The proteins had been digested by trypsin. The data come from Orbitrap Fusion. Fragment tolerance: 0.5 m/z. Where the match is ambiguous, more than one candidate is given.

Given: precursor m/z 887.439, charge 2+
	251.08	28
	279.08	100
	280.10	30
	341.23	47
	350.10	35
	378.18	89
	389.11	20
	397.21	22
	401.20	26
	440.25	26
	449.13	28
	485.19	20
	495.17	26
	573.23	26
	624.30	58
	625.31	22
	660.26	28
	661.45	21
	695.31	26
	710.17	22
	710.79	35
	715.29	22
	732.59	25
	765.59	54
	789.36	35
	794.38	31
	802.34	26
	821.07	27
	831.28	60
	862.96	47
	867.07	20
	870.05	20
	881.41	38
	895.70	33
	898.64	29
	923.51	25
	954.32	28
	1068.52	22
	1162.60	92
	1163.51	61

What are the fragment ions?
mz,ion
495.17,y4
624.30,y5 +E
794.38,y7 +AV
881.41,y8 +S
1162.60,y11 +PAI
279.08,b2 +DY
378.18,b3 +V
449.13,b4 +A
821.07,y15-H2O^2
251.08,a2
350.10,a3
625.31,y5+i
1163.51,y11+i

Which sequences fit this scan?
DYVAYPAISAVEYGQK (very high)

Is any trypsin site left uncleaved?
No, none.

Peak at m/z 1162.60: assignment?
You are looking at y11 at m/z 1162.60, which corresponds to the last 11 residues (PAISAVEYGQK), charge 1+.

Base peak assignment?
The peak at m/z 279.08 is b2: the first 2 residues (DY), charge 1+.